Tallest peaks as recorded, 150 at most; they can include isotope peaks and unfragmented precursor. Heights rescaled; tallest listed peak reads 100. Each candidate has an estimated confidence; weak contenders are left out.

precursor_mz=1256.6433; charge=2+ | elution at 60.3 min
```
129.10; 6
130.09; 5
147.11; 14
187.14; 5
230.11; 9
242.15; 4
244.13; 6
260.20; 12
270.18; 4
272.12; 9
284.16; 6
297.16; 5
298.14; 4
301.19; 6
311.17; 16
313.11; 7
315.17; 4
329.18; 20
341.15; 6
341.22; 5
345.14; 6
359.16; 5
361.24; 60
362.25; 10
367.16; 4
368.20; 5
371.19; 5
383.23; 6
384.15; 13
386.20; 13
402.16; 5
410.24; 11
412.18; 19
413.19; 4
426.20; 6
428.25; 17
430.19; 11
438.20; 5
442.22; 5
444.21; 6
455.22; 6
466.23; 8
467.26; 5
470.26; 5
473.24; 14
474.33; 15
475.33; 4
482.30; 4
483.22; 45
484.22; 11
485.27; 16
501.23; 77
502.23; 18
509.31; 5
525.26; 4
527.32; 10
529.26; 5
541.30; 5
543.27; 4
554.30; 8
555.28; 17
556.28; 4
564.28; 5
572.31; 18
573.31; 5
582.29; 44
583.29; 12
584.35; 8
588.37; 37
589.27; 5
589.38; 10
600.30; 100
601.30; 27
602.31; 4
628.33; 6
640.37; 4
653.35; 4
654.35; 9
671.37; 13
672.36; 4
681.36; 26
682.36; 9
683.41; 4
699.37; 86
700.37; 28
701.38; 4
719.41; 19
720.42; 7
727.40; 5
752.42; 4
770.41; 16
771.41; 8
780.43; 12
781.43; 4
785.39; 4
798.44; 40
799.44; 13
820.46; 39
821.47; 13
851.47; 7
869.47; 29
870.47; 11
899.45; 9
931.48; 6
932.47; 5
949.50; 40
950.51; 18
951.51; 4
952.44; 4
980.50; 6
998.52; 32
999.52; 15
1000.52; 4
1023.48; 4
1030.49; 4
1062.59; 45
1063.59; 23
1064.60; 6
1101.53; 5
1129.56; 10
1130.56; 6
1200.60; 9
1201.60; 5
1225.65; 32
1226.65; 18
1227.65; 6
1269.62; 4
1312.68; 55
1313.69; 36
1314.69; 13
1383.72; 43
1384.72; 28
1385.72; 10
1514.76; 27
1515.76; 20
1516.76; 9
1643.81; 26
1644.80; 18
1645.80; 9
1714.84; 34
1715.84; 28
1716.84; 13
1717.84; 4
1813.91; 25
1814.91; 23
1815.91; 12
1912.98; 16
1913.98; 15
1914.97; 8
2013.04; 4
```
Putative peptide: DGVSAAVVVAEMASYLETMNITLK
Match confidence: near certain, 99%
PTMs: none
Backbone bonds with an ion: 21 of 23
Protein: Glucose 1,6-bisphosphate synthase (PGM2L1, Q6PCE3)
Position in protein: 449-472
Assignments: 129.10 y1-H2O, 130.09 y1-NH3, 147.11 y1, 230.11 int(SAA), 242.15 int(AAV), 244.13 a3, 260.20 y2, 270.18 int(AVV), 272.12 b3, 311.17 int(NIT-H2O), 315.17 int(GVSA), 329.18 int(NIT), 341.15 b4-H2O, 341.22 int(AAVV), 359.16 b4, 361.24 y3, 362.25 y3 iso1, 412.18 b5-H2O, 430.19 b5, 473.24 a6, 474.33 y4, 475.33 y4 iso1, 483.22 b6-H2O, 484.22 b6-H2O iso1, 501.23 b6, 502.23 b6 iso1, 572.31 a7, 573.31 a7 iso1, 582.29 b7-H2O, 583.29 b7-H2O iso1, 588.37 y5, 589.38 y5 iso1, 600.30 b7, 601.30 b7 iso1, 602.31 b7 iso2, 681.36 b8-H2O, 682.36 b8-H2O iso1, 699.37 b8, 700.37 b8 iso1, 719.41 y6, 720.42 y6 iso1, 780.43 b9-H2O, 781.43 b9-H2O iso1, 798.44 b9, 799.44 b9 iso1, 820.46 y7, 821.47 y7 iso1, 851.47 b10-H2O, 869.47 b10, 870.47 b10 iso1, 949.50 y8, 950.51 y8 iso1, 951.51 y8 iso2, 980.50 b11-H2O, 998.52 b11, 999.52 b11 iso1, 1000.52 b11 iso2, 1062.59 y9, 1063.59 y9 iso1, 1064.60 y9 iso2, 1129.56 b12, 1130.56 b12 iso1, 1200.60 b13, 1201.60 b13 iso1, 1225.65 y10, 1226.65 y10 iso1, 1227.65 y10 iso2, 1269.62 b14-H2O, 1312.68 y11, 1313.69 y11 iso1, 1314.69 y11 iso2, 1383.72 y12, 1384.72 y12 iso1, 1385.72 y12 iso2, 1514.76 y13, 1515.76 y13 iso1, 1516.76 y13 iso2, 1643.81 y14, 1644.80 y14 iso1, 1645.80 y14 iso2, 1714.84 y15, 1715.84 y15 iso1, 1716.84 y15 iso2, 1717.84 y15 iso3, 1813.91 y16, 1814.91 y16 iso1, 1815.91 y16 iso2, 1912.98 y17, 1913.98 y17 iso1, 1914.97 y17 iso2

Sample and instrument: The material is from Homo sapiens. The proteins underwent trypsin digestion. Acquired with HCD fragmentation.